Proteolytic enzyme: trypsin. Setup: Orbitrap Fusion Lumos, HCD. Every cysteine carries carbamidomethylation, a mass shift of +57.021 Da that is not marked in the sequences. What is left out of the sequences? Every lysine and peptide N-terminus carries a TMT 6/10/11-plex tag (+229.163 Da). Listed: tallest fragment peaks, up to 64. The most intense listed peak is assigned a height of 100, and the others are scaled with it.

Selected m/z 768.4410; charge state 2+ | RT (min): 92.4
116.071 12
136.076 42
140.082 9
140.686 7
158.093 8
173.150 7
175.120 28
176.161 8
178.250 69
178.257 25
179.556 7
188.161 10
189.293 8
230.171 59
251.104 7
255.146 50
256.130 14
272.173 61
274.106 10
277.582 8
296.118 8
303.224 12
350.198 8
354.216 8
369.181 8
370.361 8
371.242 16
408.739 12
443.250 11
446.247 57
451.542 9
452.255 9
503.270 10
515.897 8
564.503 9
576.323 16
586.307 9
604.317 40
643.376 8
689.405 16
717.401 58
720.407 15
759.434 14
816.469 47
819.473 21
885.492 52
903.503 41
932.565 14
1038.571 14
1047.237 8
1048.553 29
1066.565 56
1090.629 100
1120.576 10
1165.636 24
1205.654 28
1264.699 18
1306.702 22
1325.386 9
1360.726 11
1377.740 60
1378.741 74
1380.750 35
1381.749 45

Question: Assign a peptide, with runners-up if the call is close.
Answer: TDGTLVSYVVPR (prob. 0.99)

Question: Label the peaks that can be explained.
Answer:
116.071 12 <?>
136.076 42 <Y immonium>
140.082 9 <?>
140.686 7 <?>
158.093 8 <y1-NH3>
173.150 7 <?>
175.120 28 <y1>
176.161 8 <?>
178.250 69 <?>
178.257 25 <?>
179.556 7 <?>
188.161 10 <?>
189.293 8 <?>
230.171 59 <cleaved tag>
251.104 7 <internal SY>
255.146 50 <y2-NH3>
256.130 14 <?>
272.173 61 <y2>
274.106 10 <internal DGT>
277.582 8 <?>
296.118 8 <?>
303.224 12 <a1>
350.198 8 <?>
354.216 8 <y3-NH3>
369.181 8 <?>
370.361 8 <?>
371.242 16 <y3>
408.739 12 <?>
443.250 11 <?>
446.247 57 <b2>
451.542 9 <?>
452.255 9 <?>
503.270 10 <b3>
515.897 8 <?>
564.503 9 <?>
576.323 16 <a4>
586.307 9 <b4-H2O>
604.317 40 <b4>
643.376 8 <?>
689.405 16 <a5>
717.401 58 <b5>
720.407 15 <y6>
759.434 14 <parent-H2O^2>
816.469 47 <b6>
819.473 21 <y7>
885.492 52 <b7-H2O>
903.503 41 <b7>
932.565 14 <y8>
1038.571 14 <a8>
1047.237 8 <?>
1048.553 29 <b8-H2O>
1066.565 56 <b8>
1090.629 100 <y10>
1120.576 10 <?>
1165.636 24 <b9>
1205.654 28 <y11>
1264.699 18 <b10>
1306.702 22 <?>
1325.386 9 <?>
1360.726 11 <?>
1377.740 60 <?>
1378.741 74 <?>
1380.750 35 <?>
1381.749 45 <?>

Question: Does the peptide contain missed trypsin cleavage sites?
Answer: Zero.